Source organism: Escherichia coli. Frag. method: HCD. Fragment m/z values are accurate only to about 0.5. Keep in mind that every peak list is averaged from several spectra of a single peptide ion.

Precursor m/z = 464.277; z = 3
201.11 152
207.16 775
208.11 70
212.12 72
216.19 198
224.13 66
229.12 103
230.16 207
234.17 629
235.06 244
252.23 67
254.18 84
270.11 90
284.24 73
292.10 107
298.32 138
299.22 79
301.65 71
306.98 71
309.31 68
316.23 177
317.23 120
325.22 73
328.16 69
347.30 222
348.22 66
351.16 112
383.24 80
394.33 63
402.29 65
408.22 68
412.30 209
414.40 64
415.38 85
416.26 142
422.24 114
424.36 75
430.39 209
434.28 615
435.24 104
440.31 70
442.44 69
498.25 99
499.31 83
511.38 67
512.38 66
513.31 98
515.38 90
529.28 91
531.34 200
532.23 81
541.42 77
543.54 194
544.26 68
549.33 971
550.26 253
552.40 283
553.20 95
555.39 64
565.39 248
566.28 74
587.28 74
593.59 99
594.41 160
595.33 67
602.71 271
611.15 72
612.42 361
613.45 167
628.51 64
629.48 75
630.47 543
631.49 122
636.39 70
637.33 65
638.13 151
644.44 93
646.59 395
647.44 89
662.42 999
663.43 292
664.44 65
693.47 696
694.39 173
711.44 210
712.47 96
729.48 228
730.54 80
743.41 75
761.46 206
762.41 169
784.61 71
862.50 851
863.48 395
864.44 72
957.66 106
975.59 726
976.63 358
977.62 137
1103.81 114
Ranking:
* VSTKLTVLDSLSK (confidence 0.99)
Calculated mass: 1389.8079 Da
Share of listed intensity explained: 56%
Species: Escherichia coli
Residues the ladder does not order: S2-T3, S12-K13
Ion assignments: 234.17 [y2], 347.30 [y3], 434.28 [y4], 549.33 [y5], 662.42 [y6], 761.46 [y7], 862.50 [y8], 975.59 [y9], 1103.81 [y10], 552.40 [y10^2+], 646.59 [y12^2+], 416.26 [b4], 529.28 [b5], 630.47 [b6], 729.48 [b7], 957.66 [b9], 216.19 [y2-H2O], 531.34 [y5-H2O], 644.44 [y6-H2O], 743.41 [y7-H2O], 511.38 [b5-H2O], 612.42 [b6-H2O], 711.44 [b7-H2O], 435.24 [y4 13C], 532.23 [y5-H2O 13C], 550.26 [y5 13C], 613.45 [b6-H2O 13C], 631.49 [b6 13C], 663.43 [y6 13C], 712.47 [b7-H2O 13C], 730.54 [b7 13C], 863.48 [y8 13C], 976.63 [y9 13C]